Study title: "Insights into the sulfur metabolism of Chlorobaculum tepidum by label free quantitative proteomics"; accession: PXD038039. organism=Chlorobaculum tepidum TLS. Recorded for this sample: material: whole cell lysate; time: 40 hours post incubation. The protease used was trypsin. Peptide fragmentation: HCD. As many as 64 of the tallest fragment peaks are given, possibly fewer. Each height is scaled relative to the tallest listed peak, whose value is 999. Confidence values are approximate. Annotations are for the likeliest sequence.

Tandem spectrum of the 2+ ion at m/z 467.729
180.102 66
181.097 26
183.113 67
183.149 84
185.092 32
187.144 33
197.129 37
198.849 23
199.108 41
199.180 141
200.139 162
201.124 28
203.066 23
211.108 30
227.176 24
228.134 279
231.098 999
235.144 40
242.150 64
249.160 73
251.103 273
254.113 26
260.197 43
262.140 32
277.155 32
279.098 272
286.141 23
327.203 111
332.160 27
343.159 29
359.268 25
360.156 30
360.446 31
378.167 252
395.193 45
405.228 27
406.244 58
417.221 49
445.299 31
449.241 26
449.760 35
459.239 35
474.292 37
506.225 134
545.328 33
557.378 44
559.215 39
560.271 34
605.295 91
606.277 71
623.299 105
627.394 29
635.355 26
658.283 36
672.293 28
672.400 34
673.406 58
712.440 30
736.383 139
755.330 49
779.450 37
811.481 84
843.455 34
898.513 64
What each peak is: 231.098 [y2], 279.098 [b2], 378.167 [b3], 506.225 [b4], 605.295 [b5], 360.156 [b3-H2O], 251.103 [a2], 197.129 [int(VP)], 200.139 [int(VQ-CO)], 228.134 [int(VQ)], 327.203 [int(VQV)]
Suggested sequence: DYVQVVPD - 98%
Chemical formula: C42H63N9O15
Monoisotopic mass: 933.4444 Da
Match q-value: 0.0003
Source protein: Adenylylsulfate reductase, alpha subunit (apsA, Q8KE27)
Taxon: Chlorobaculum tepidum
Neutral mass: 933.443 Da
Residues whose order the peaks leave open: D1-Y2, P7-D8